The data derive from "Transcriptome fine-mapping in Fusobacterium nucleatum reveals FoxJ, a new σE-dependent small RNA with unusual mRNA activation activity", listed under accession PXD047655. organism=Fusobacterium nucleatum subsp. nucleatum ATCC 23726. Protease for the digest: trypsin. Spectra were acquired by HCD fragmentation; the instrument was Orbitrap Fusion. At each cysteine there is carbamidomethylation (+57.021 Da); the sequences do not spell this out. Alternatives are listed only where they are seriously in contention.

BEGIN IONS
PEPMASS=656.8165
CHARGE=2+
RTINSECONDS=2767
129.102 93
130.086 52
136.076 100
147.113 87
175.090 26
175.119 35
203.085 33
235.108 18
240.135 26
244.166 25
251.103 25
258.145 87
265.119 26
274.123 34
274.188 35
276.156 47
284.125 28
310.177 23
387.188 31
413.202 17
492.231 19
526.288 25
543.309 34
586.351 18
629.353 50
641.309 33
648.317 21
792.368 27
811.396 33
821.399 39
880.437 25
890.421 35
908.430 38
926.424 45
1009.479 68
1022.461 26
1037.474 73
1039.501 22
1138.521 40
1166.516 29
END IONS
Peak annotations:
* 147.113 = y1
* 276.156 = y2
* 492.231 = y4
* 543.309 = b5
* 821.399 = b7
* 908.430 = b8
* 1037.474 = b9
* 1166.516 = b10
* 129.102 = y1-H2O
* 130.086 = y1-NH3
* 258.145 = y2-H2O
* 387.188 = y3-H2O
* 641.309 = b6-NH3
* 890.421 = b8-H2O
* 880.437 = a8
* 1009.479 = a9
* 1138.521 = a10
* 175.090 = internal MA-CO
* 203.085 = internal MA
* 251.103 = internal YS
* 274.123 = internal MAA
* 136.076 = imm. Y
Proposed peptide: RMAALDYSEEK (0.99)
Modified residues: none | Theoretical neutral mass: 1311.6129 Da | Error: +4.2 ppm | Share of listed intensity explained: 68% | Backbone bonds with an ion: 5 of 10 | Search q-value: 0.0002 | Neutral mass: 1311.618 Da | Order taken from the database: R1-L5, D6-Y7